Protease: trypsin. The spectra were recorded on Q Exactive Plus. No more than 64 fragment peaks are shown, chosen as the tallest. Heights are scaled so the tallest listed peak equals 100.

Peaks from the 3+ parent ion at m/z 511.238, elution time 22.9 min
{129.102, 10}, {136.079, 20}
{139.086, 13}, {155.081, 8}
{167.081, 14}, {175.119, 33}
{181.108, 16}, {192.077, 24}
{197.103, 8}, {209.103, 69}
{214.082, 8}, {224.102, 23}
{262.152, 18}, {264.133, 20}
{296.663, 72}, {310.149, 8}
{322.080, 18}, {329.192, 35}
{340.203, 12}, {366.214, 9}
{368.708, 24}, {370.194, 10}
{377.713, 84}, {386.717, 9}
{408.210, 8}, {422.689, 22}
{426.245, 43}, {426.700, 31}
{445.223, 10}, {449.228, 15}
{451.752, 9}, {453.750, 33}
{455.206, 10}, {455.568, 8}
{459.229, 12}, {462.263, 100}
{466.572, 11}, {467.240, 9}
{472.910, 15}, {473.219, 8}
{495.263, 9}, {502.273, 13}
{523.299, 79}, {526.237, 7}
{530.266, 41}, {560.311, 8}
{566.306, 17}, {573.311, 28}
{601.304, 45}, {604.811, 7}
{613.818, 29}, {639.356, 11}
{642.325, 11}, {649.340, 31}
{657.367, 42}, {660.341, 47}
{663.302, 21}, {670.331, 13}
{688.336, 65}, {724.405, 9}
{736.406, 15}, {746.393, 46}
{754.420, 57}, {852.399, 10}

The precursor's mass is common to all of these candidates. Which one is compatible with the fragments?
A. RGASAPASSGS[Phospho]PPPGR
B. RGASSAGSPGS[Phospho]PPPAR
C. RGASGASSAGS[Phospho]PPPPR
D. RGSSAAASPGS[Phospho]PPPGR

Final answer: D, RGSSAAASPGS[Phospho]PPPGR. Series b and y, matched ions: 5 for A, 4 for B, 2 for C and 10 for D.

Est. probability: 99%
Ions assigned: 523.299 is y5 | 296.663 is y6-H3PO4++ | 688.336 is b8 | 660.341 is a8 | 746.393 is y8-H3PO4 | 601.304 is b7 | 426.245 is y4 | 530.266 is b6 | 329.192 is y3 | 175.119 is y1 | 649.340 is y7-H3PO4 | 573.311 is a7 | 422.689 is y8++ | 322.080 is PGS[Phospho] internal | 262.152 is y5++ | 670.331 is b8-H2O | 502.273 is a6 | 459.229 is b5 | 197.103 is b2-NH3